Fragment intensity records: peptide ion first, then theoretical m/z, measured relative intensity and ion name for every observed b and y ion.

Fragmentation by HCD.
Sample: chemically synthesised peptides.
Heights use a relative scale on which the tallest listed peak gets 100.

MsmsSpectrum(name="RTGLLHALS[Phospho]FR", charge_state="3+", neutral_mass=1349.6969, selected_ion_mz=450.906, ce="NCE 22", mass_to_charge=[175.119, 322.187, 337.157, 339.706, 375.224, 405.687, 428.262, 431.767, 462.229, 489.186, 515.266, 541.346, 602.270, 673.307, 678.405, 810.366], RelativeIntensity=[4, 43, 2, 100, 35, 23, 16, 5, 2, 6, 3, 74, 9, 35, 4, 6], assignment=["y(1)", "y(2)", "y(5)++", "b(6)++", "b(7)++", "y(6)++", "b(4)", "b(8)++", "y(7)++", "y(3)", "b(9)++", "b(5)", "y(4)", "y(5)", "b(6)", "y(6)"])

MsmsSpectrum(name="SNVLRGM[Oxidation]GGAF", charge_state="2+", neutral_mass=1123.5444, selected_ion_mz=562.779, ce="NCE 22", mass_to_charge=[166.086, 202.082, 237.123, 294.145, 301.151, 351.166, 414.235, 444.721, 462.242, 480.240, 498.202, 519.263, 555.223, 570.336, 627.357, 711.324, 774.393, 824.408, 831.414, 888.436, 923.477, 959.473], RelativeIntensity=[86, 56, 30, 8, 37, 15, 7, 22, 16, 100, 2, 3, 16, 22, 3, 23, 20, 43, 5, 25, 22, 53], assignment=["y(1)", "b(2)", "y(2)", "y(3)", "b(3)", "y(4)", "b(4)", "b(9)++", "y(9)++", "b(10)++", "y(5)", "y(10)++", "y(6)", "b(5)", "b(6)", "y(7)", "b(7)", "y(8)", "b(8)", "b(9)", "y(9)", "b(10)"])

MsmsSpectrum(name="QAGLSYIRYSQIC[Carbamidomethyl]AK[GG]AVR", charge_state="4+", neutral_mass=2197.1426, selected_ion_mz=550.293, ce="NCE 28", mass_to_charge=[175.119, 200.103, 274.187, 294.185, 311.176, 329.703, 345.224, 370.208, 409.719, 445.248, 466.261, 489.261, 526.956, 570.296, 573.806, 581.310, 587.362, 610.321, 634.325, 648.016, 655.338, 658.399, 667.023, 690.702, 690.867, 733.388, 789.930, 806.401, 818.430, 871.462, 914.978, 931.514, 1012.523], RelativeIntensity=[20, 7, 13, 6, 2, 11, 34, 2, 28, 2, 15, 4, 11, 7, 3, 24, 40, 100, 11, 5, 7, 74, 17, 7, 3, 11, 20, 11, 83, 13, 29, 13, 5], assignment=["y(1)", "b(2)", "y(2)", "y(4)++", "y(7)+++", "y(5)++", "y(3)", "b(4)", "y(6)++", "b(8)++", "y(7)++", "y(11)+++", "y(12)+++", "b(10)++", "y(9)++", "y(13)+++", "y(4)", "y(14)+++", "b(11)++", "y(15)+++", "y(10)++", "y(5)", "y(16)+++", "y(17)+++", "b(12)++", "b(7)", "y(12)++", "b(14)++", "y(6)", "y(13)++", "y(14)++", "y(7)", "b(17)++"])

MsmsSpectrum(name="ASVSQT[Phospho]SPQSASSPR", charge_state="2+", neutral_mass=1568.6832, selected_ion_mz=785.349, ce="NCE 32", mass_to_charge=[159.076, 175.119, 258.145, 272.172, 345.177, 359.204, 415.212, 446.236, 473.235, 517.273, 604.305, 656.780, 732.363, 829.416, 916.448, 1097.462, 1312.553], RelativeIntensity=[5, 3, 5, 17, 8, 13, 5, 21, 4, 15, 19, 5, 8, 100, 45, 8, 6], assignment=["b(2)", "y(1)", "b(3)", "y(2)", "b(4)", "y(3)", "y(8)++", "y(4)", "b(5)", "y(5)", "y(6)", "y(12)++", "y(7)", "y(8)", "y(9)", "y(10)", "y(12)"])

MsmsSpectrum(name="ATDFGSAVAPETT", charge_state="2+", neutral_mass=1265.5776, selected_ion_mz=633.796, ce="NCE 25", mass_to_charge=[120.066, 173.092, 221.113, 288.119, 350.156, 435.187, 447.209, 492.209, 518.246, 579.241, 617.314, 650.278, 688.351, 749.346, 775.383, 820.384, 832.405, 979.473, 1046.479, 1147.527], RelativeIntensity=[15, 8, 30, 15, 2, 7, 100, 6, 75, 9, 4, 18, 5, 36, 3, 32, 2, 1, 10, 4], assignment=["y(1)", "b(2)", "y(2)", "b(3)", "y(3)", "b(4)", "y(4)", "b(5)", "y(5)", "b(6)", "y(6)", "b(7)", "y(7)", "b(8)", "y(8)", "b(9)", "y(9)", "y(10)", "b(11)", "b(12)"])

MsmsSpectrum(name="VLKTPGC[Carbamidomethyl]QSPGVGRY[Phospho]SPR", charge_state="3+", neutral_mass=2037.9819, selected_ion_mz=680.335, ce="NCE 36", mass_to_charge=[175.119, 213.160, 272.172, 341.255, 408.182, 442.302, 534.753, 578.269, 722.314, 750.824, 799.351, 815.356, 849.875, 913.922, 914.424, 970.464, 1068.499], RelativeIntensity=[5, 4, 6, 3, 1, 13, 8, 6, 8, 32, 100, 1, 19, 8, 4, 2, 6], assignment=["y(1)", "b(2)", "y(2)", "b(3)", "y(6)++", "b(4)", "y(9)++", "y(10)++", "y(12)++", "y(13)++", "y(14)++", "y(6)", "y(15)++", "y(16)++", "y(7)", "y(17)++", "y(9)"])